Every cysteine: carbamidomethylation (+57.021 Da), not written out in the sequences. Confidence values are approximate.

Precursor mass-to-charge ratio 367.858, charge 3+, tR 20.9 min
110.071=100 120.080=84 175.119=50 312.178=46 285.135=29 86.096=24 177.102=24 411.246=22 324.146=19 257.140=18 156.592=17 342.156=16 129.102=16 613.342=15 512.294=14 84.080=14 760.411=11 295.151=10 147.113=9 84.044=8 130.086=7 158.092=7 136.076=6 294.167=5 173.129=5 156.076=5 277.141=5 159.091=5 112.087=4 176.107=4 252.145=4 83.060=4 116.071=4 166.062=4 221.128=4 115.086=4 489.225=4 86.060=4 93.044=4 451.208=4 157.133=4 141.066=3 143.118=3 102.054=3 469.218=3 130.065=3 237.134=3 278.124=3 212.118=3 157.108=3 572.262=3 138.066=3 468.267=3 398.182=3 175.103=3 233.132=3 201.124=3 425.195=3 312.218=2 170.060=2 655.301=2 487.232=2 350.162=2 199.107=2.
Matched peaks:
y1: 175.119
y2: 312.178
y2 2+: 156.592
y3: 411.246
y4: 512.294
y5: 613.342
y6: 760.411
b3: 342.156
b4: 489.225
y1-H2O: 157.108
y1-NH3: 158.092
y2-H2O: 294.167
y2-NH3: 295.151
b3-H2O: 324.146
b5-H2O: 572.262
a2: 177.102
TV-CO internal: 173.129
TV internal: 201.124
VH internal: 237.134
FH-CO internal: 257.140
FH internal: 285.135
HFTT internal: 487.232
immonium H: 110.071
immonium R-NH3: 112.087
immonium F: 120.080
Peptide matches: {"GFHFTTVHR": "99%"}
Elemental formula: C51H72N16O12; Monoisotopic mass: 1100.5516 Da; Protein match: Rhoptry neck protein RON8 (RON8, S8F1T4); Protein positions: 614-622; Protein's organism: Toxoplasma gondii; Precursor neutral mass: 1100.552 Da; Residues the ladder does not order: G1-H3

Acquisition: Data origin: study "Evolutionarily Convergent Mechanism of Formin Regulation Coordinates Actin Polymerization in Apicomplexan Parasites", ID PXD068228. Sample species: Toxoplasma gondii ME49. Conditions of this sample: strain: ME49; extract: in-gel tryptic digest. Protease used: trypsin. Spectra from Orbitrap Eclipse.